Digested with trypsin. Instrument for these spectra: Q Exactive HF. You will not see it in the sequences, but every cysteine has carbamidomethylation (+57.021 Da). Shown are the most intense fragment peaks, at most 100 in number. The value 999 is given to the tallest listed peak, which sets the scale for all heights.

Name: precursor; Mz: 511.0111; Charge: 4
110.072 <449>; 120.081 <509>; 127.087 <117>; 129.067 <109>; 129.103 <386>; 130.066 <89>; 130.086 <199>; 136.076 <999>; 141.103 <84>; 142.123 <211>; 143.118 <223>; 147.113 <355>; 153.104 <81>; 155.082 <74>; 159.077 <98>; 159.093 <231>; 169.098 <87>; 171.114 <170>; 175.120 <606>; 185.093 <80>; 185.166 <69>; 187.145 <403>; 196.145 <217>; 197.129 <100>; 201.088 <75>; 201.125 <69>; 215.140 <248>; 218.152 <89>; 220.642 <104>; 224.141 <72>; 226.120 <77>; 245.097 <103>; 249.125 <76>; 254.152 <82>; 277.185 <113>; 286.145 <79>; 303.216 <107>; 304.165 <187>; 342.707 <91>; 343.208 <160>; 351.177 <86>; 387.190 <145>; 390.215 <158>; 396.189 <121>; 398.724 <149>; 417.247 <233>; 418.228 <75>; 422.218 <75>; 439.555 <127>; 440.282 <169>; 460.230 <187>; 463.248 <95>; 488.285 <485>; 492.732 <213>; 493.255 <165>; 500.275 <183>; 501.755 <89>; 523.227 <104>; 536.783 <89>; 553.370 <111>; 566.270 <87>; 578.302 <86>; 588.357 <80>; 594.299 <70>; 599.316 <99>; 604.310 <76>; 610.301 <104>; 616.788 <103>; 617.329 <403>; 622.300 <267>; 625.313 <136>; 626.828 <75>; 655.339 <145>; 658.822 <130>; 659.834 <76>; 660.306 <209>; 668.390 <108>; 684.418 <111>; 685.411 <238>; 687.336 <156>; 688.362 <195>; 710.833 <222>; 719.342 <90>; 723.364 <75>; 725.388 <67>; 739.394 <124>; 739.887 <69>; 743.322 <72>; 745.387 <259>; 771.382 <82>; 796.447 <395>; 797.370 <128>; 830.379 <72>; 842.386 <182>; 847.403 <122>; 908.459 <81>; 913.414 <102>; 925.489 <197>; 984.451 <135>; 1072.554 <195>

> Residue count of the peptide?
19 amino acid residues.

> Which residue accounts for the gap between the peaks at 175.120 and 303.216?
Here the gap is 128.096, a match for lysine (K) with its residue mass of 128.095.

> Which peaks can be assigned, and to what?
| m/z | ion |
|---|---|
| 175.120 | y1 +R |
| 303.216 | y2 +K |
| 220.642 | y3^2 +H |
| 277.185 | y4^2 +I |
| 668.390 | y5 +D |
| 796.447 | y7 +GA |
| 398.724 | y7^2 |
| 925.489 | y8 +E |
| 463.248 | y8^2 |
| 1072.554 | y9 +F |
| 536.783 | y9^2 |
| 610.301 | y10^2 +M(ox) |
| 658.822 | y11^2 +P |
| 439.555 | y11^3 |
| 687.336 | y12^2 +G |
| 771.382 | y14^2 +PA |
| 215.140 | b2 +IT |
| 500.275 | b5 +GLD |
| 725.388 | b8 +PAG |
| 390.215 | y7-NH3^2 |
| 908.459 | y8-NH3 |
| 578.302 | y10-CH4SO^2 |
| 626.828 | y11-CH4SO^2 |
| 655.339 | y12-CH4SO^2 |
| 197.129 | b2-H2O |
| 254.152 | b3-H2O |
| 187.145 | a2 |
| 226.120 | int(PAG) |
| 387.190 | int(TGLD) |
| 110.072 | immonium H |
| 120.081 | immonium F |

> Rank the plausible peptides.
{"ITGLDPAGPM(ox)FEGADIHKR": "99%"}

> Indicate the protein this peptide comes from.
Endothelial lipase (LIPG, Q9Y5X9), residues 189 to 207.

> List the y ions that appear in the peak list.
y1, y2, y3, y4, y5, y7, y8, y9, y10, y11, y12 and y14.